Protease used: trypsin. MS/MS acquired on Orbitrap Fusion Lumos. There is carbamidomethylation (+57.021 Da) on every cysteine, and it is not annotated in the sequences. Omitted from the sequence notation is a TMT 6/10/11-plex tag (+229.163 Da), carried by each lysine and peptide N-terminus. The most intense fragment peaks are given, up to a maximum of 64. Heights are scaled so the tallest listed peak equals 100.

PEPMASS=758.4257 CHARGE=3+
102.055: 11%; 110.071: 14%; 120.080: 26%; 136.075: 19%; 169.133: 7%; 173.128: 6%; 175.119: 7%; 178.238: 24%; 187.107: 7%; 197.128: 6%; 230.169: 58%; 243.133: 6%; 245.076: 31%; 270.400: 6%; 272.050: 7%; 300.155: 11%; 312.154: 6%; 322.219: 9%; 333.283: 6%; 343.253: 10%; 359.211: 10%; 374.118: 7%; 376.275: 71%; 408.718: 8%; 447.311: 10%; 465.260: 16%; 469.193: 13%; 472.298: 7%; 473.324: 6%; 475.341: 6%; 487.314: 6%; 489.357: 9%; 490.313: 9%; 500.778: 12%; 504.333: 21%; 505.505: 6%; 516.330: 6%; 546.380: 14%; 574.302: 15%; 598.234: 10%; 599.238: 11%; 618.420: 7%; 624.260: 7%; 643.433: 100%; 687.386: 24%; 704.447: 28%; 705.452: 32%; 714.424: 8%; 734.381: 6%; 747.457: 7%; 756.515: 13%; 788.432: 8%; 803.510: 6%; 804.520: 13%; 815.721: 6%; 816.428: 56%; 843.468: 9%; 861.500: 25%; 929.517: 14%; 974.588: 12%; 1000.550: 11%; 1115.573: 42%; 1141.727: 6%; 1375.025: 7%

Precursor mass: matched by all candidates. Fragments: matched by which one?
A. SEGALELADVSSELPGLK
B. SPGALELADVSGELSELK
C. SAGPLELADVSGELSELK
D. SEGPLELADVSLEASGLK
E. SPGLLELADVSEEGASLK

Best fit: A
Tally of matched b and y ions: 12 for A, 2 for B, 2 for C, 4 for D and 3 for E.

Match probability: 0.99
Peak assignments:
mz,ion
102.06,imm E
230.17,intact tag
300.16,LAD internal
322.22,y4++
376.28,y1
489.36,y2
546.38,y3
574.30,b4
643.43,y4
687.39,b5
756.52,y5
788.43,a6
816.43,b6
929.52,b7
1000.55,b8
1115.57,b9